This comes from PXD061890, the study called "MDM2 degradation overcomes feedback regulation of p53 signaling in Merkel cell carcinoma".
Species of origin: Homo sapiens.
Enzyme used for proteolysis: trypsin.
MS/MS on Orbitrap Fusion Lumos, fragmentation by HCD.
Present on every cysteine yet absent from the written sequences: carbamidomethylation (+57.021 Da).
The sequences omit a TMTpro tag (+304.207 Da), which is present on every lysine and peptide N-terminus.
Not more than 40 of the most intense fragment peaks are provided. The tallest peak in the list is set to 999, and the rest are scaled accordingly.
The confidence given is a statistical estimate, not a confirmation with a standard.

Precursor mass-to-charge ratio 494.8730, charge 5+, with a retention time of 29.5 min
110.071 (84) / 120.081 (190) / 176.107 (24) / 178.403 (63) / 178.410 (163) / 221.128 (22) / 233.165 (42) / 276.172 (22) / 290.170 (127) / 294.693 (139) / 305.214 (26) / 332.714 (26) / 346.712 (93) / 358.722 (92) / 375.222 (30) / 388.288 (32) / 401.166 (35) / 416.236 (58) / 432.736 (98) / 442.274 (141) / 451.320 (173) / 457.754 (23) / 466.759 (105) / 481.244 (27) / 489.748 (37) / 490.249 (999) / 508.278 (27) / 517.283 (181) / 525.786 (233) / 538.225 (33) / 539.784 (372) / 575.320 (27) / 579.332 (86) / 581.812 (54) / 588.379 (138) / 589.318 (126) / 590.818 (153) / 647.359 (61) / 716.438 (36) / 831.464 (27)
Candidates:
1. HHLGDDVVLFTTDGAHK, probability 99%
Mods: only the fixed ones
Calculated monoisotopic mass: 2469.3262 Da
Precursor mass error: +1.0 ppm
Backbone bonds with an ion: 15 of 16
Protein: Beta-galactosidase (GLB1, P16278)
Neutral mass: 2469.329 Da
Order taken from the database: G14-A15
Matched peaks: 110.071 (imm. H) | 120.081 (imm. F) | 290.170 (b_2^2) | 294.693 (y_2^2) | 305.214 (cleaved tag) | 346.712 (b_3^2) | 358.722 (y_4^2) | 375.222 (b_4^2) | 401.166 (internal LGDD) | 416.236 (y_5^2) | 432.736 (b_5^2) | 442.274 (b_1) | 451.320 (y_1) | 457.754 (y_6-H2O^2) | 466.759 (y_6^2) | 481.244 (b_6-H2O^2) | 490.249 (b_6^2) | 508.278 (y_7-H2O^2) | 517.283 (y_7^2) | 539.784 (b_7^2) | 579.332 (b_2) | 581.812 (y_8-H2O^2) | 588.379 (y_2) | 589.318 (b_8^2) | 590.818 (y_8^2) | 647.359 (y_9^2) | 716.438 (y_4) | 831.464 (y_5)